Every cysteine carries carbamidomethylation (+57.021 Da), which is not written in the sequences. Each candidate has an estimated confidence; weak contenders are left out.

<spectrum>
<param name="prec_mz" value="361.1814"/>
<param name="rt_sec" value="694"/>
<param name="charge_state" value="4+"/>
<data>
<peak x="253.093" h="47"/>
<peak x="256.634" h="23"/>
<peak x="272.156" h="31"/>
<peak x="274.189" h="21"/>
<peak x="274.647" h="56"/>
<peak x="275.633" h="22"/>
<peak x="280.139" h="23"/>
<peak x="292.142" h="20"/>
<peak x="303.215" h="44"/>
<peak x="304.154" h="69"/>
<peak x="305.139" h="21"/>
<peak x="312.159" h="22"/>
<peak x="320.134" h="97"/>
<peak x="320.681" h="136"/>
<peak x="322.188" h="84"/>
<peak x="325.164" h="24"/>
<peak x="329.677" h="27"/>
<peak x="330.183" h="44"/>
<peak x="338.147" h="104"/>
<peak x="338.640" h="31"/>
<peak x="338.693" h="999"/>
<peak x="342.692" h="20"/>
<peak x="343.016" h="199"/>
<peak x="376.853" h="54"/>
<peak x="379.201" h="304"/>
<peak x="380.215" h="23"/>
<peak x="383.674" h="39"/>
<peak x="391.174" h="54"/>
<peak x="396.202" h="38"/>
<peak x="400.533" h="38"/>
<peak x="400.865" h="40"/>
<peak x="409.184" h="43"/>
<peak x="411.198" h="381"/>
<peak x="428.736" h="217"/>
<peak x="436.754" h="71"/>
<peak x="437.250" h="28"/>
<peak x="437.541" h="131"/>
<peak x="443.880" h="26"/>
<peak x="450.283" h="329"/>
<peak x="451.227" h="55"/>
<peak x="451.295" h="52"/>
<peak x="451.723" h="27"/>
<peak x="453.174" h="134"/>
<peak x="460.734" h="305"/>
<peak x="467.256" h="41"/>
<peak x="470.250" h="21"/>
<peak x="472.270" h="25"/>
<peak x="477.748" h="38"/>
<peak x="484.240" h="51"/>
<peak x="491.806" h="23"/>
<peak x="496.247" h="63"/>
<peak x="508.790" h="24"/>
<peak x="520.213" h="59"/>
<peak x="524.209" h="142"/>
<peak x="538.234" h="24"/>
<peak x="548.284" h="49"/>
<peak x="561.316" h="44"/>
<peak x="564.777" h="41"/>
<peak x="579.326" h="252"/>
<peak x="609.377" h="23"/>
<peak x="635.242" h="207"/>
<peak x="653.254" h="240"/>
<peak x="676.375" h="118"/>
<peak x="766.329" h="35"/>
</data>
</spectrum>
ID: LEAHAEDPEFRK, firm, 99%
Formula: C63H96N18O21
Monoisotopic mass: 1440.6997 Da
Explained intensity: 49%
Cleavages seen: 9 of 11
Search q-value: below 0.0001
From protein: Alpha-1,4 glucan phosphorylase (glgP, Q1D055)
Peak annotations:
* 280.14 = internal AHA
* 303.22 = y2
* 320.13 = internal EAH-H2O
* 330.18 = y5-NH3^2+
* 338.15 = internal EAH
* 338.69 = y5^2+
* 376.85 = y9^3+
* 383.67 = b7^2+
* 396.20 = y6^2+
* 400.53 = y10^3+
* 400.87 = y10^3+ isotope
* 409.18 = internal EAHA
* 450.28 = y3
* 451.23 = b4
* 451.72 = y7-H2O^2+
* 453.17 = internal HAED
* 460.73 = y7^2+
* 496.25 = y8^2+
* 561.32 = y4-H2O
* 564.78 = y9^2+
* 579.33 = y4
* 676.38 = y5
* 766.33 = b7

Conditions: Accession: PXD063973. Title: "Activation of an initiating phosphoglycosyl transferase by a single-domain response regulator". Sample species: Myxococcus xanthus DK 1622. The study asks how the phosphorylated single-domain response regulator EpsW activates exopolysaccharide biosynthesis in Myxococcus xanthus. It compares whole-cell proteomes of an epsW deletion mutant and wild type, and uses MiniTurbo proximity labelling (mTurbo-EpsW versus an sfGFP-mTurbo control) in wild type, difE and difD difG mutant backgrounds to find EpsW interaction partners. Sample conditions: strain: DK1622 background; material: cells. The digest was prepared with trypsin. Measured on Orbitrap Exploris 480 (HCD).